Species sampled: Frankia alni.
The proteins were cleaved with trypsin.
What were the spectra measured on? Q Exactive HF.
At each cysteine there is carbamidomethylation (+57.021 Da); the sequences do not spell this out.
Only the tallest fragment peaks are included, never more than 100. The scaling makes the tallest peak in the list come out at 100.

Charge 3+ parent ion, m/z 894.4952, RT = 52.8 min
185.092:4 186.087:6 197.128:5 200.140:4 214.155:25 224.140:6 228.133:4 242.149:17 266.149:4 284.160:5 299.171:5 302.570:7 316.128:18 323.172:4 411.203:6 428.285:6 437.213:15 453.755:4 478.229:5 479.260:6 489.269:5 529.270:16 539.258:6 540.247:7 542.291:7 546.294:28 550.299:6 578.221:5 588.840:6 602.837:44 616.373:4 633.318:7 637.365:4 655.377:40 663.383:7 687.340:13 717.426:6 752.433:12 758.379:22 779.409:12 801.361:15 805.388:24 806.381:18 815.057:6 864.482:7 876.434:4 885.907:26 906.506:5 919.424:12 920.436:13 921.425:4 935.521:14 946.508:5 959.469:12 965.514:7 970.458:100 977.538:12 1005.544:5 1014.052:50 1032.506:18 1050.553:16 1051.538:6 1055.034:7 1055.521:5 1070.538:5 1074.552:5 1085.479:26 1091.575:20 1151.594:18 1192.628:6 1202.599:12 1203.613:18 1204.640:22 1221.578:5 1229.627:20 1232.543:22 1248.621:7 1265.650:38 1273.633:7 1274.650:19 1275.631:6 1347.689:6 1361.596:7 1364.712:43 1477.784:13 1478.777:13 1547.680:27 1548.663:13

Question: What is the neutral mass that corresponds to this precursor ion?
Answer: Evaluating 3 × (m/z − 1.00728) gives 2680.464 Da.

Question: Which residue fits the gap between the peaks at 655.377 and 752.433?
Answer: The separation is 97.056, consistent with proline (P) at residue mass 97.053.

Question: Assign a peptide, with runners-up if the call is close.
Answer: ANLKDLPPGANLIVNTDAFTGGNLKK (prob. 99%)

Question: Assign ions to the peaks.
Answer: 186.09 b2, 299.17 b3, 323.17 internal-PPGA, 437.21 internal-PPGAN, 453.76 b9 2+, 489.27 b10 2+, 542.29 b5, 546.29 b11 2+, 550.30 internal-PPGANL, 602.84 b12 2+, 616.37 y6, 633.32 y12 2+, 637.37 b6-H2O, 655.38 b6, 717.43 y7, 752.43 b7, 864.48 y8, 906.51 b9, 935.52 y9, 965.51 y19 2+, 977.54 b10, 1005.54 y20-NH3 2+, 1014.05 y20 2+, 1050.55 y10, 1074.55 b11-NH3, 1091.58 b11, 1151.59 y11, 1248.62 y12-NH3, 1265.65 y12, 1347.69 y13-NH3, 1364.71 y13, 1477.78 y14, 1478.78 y14 M+1

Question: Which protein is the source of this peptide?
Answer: Oxidoreductase,alpha subunit (FRAAL1051, Q0RRU9), residues 126 to 151.

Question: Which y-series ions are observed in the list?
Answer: y6, y7, y8, y9, y10, y11, y12, y13, y14, y19 and y20.